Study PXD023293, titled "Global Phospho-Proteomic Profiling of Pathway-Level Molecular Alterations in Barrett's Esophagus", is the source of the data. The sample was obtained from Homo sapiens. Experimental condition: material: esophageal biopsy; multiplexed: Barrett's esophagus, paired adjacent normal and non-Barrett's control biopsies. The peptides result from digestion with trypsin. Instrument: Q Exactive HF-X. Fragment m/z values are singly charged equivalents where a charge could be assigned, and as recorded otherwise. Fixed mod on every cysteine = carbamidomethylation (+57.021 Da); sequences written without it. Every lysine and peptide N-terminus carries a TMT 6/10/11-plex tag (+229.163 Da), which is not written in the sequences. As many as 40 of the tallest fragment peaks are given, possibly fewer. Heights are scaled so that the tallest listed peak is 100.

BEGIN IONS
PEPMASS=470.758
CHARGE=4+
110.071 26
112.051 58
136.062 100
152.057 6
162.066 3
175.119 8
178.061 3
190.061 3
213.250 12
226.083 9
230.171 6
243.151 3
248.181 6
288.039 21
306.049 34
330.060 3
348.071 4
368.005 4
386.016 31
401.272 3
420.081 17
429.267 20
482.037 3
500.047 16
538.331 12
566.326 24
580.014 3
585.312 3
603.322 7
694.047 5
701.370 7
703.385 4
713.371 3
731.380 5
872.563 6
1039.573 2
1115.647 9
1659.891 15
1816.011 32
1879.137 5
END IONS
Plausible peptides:
1. VKADQDSEAM[Oxidation]RR (prob. 0.90)
Modified residues: oxidation on M10 | Elemental formula: C71[13C]8H136N22[15N]2O26S | Matched intensity: 7% | Bonds covered: 3 of 11 | Taxon: Homo sapiens | Order not fixed by the main ion series: V1-D4, Q5-D6, S7-R11
Peak assignments: 175.119 -> y1, 872.563 -> b4, 1115.647 -> b6, 701.370 -> y6-CH4SO, 230.171 -> tag ion